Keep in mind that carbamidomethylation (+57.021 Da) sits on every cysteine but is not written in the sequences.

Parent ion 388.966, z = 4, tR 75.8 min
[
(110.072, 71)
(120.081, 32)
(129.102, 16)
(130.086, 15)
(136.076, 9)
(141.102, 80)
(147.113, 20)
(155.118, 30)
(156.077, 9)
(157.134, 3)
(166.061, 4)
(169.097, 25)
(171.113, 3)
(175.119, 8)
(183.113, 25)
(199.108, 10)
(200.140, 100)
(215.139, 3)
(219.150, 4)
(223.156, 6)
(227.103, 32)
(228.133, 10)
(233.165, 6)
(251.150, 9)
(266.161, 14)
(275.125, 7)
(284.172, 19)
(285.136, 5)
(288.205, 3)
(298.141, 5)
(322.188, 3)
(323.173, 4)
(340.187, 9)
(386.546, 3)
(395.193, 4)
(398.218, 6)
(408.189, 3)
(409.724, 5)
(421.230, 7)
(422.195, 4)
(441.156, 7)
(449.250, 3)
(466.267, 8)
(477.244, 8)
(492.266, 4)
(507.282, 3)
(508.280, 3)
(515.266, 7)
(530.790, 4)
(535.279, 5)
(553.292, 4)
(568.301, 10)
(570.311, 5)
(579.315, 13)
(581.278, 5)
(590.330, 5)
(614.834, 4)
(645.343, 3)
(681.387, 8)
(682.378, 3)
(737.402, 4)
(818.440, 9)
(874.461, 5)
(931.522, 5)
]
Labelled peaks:
imm. H: 110.072
imm. F: 120.081
y1-H2O: 129.102
y1-NH3: 130.086
internal PA-CO: 141.102
y1: 147.113
internal PA: 169.097
internal PE-CO: 199.108
a2: 200.140
internal IH-CO: 223.156
internal PE: 227.103
b2: 228.133
internal IH: 251.150
y2-H2O: 266.161
internal HH: 275.125
y2: 284.172
internal FH: 285.136
internal APE: 298.141
internal PEI: 340.187
y9³⁺: 386.546
internal PAPE: 395.193
internal HIF: 398.218
y6²⁺: 409.724
y3: 421.230
internal FHH: 422.195
y7²⁺: 466.267
internal PEIH: 477.244
internal PAPEI: 508.280
y8²⁺: 530.790
internal HIFH: 535.279
y4: 568.301
y9-H2O²⁺: 570.311
y9²⁺: 579.315
internal PEIHI: 590.330
y10²⁺: 614.834
y5: 681.387
internal PEIHIF: 737.402
y6: 818.440
y7: 931.522
Best match: NIPAPEIHIFHHK (99%)
Bonds covered: 11 of 12
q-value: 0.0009
Protein: D-aspartate oxidase 3 (ddo-3, O01739)
Precursor neutral mass: 1551.835 Da

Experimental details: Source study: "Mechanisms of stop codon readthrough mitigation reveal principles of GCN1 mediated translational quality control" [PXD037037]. The study covers Caenorhabditis elegans and Homo sapiens. The digesting enzyme was trypsin. The measurements used Q Exactive HF as the mass spectrometer and HCD for fragmentation.